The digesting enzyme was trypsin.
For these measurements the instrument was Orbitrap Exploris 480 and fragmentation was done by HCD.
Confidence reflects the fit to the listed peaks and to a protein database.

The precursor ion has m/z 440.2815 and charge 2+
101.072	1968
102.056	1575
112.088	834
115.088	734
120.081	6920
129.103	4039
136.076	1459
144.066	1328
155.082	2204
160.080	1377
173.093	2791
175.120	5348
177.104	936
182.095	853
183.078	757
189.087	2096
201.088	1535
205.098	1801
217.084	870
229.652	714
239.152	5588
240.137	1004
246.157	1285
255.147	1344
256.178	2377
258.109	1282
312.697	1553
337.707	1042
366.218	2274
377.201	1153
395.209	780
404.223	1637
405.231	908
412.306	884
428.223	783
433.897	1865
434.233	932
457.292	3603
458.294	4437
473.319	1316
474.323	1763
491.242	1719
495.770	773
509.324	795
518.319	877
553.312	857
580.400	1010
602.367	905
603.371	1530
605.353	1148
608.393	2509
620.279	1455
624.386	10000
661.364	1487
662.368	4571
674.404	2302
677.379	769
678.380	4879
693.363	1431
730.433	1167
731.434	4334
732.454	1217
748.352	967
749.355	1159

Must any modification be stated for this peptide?
None.

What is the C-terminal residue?
Arginine [R].

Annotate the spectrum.
175.120 y_1 +R
624.386 y_6
312.697 y_6^2+
256.178 b_2 +VR
509.324 b_5 +PGV
608.393 b_6 +V
255.147 y_2-17
239.152 b_2-17
246.157 b_5-18^2+
580.400 a_6
112.088 imm R-17

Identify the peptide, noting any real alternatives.
VRPGVVPR, strong

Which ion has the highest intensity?
The m/z 624.386 peak is y_6, meaning the last 6 residues (PGVVPR), charge 1+.